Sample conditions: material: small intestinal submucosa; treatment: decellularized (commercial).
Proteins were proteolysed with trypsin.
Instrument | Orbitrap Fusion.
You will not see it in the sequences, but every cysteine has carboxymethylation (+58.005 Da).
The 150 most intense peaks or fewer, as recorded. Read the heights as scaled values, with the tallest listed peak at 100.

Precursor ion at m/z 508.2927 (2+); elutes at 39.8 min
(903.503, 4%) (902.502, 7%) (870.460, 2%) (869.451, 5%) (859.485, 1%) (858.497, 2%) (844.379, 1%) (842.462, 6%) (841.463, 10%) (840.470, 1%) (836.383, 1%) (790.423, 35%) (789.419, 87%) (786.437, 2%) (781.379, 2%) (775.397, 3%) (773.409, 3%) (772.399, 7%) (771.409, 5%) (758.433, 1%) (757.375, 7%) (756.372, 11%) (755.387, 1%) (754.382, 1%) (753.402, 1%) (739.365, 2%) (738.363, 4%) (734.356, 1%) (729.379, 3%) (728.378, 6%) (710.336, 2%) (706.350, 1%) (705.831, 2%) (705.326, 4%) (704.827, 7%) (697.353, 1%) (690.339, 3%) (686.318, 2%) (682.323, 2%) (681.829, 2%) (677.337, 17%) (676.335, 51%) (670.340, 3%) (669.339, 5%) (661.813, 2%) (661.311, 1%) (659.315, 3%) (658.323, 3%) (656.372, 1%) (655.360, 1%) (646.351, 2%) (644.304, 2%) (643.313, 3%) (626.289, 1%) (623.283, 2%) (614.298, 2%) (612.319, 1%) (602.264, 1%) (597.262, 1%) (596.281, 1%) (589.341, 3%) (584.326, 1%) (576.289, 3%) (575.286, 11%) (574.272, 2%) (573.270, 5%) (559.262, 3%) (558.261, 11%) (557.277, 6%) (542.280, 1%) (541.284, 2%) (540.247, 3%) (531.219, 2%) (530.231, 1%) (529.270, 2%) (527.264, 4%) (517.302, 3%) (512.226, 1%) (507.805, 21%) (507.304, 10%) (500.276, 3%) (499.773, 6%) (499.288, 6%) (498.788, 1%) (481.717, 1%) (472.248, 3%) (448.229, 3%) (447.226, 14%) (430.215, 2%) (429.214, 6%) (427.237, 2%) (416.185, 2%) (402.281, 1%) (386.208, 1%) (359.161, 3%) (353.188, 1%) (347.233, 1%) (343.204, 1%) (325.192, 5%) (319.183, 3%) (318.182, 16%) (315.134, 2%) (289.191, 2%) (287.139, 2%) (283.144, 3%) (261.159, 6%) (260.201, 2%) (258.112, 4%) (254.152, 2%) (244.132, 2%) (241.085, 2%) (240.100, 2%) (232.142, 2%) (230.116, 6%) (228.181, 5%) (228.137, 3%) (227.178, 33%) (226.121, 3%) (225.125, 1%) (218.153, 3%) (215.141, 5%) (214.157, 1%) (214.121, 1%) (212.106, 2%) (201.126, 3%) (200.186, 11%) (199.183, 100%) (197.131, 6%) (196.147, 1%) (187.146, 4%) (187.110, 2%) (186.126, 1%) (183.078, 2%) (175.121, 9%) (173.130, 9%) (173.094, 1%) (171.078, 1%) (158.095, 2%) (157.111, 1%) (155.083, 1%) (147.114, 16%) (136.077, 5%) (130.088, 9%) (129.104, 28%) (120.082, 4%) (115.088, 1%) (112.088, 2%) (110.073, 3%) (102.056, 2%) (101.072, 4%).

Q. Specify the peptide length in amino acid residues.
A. 9 amino acid residues.

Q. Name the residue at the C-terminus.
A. That is lysine (K).

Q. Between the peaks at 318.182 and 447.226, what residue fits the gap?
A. The spacing comes out at 129.044. That corresponds to glutamate (E), residue mass 129.043.

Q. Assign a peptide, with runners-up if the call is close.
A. LIITQEGNK (very strong, 99%)

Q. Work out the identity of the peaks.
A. 147.114 [y1], 261.159 [y2], 318.182 [y3], 447.226 [y4], 575.286 [y5], 676.335 [y6], 789.419 [y7], 902.502 [y8], 227.178 [b2], 129.104 [y1-H2O], 130.088 [y1-NH3], 244.132 [y2-NH3], 429.214 [y4-H2O], 557.277 [y5-H2O], 558.261 [y5-NH3], 658.323 [y6-H2O], 771.409 [y7-H2O], 772.399 [y7-NH3], 386.208 [y7-H2O++], 199.183 [a2], 499.288 [precursor-H2O++], 187.146 [internal-IT-CO], 197.131 [internal-IT-H2O], 212.106 [internal-TQ-H2O], 215.141 [internal-IT], 230.116 [internal-TQ], 240.100 [internal-QE-H2O], 258.112 [internal-QE], 315.134 [internal-QEG], 325.192 [internal-ITQ-H2O], 343.204 [internal-ITQ], 359.161 [internal-TQE], 416.185 [internal-TQEG], 472.248 [internal-ITQE], 101.072 [immonium Q], 102.056 [immonium E], 200.186 [a2 iso1], 228.181 [b2 iso1], 319.183 [y3 iso1], 430.215 [y4-H2O iso1], 448.229 [y4 iso1], 559.262 [y5-NH3 iso1], 576.289 [y5 iso1], 677.337 [y6 iso1], 773.409 [y7-NH3 iso1], 790.423 [y7 iso1], 903.503 [y8 iso1]
Probable co-eluting peptide: QLEEDIAAK/2 at m/z 508.77, with 218.153 [y2], 289.191 [y3], 517.302 [y5], 646.351 [y6], 775.397 [y7]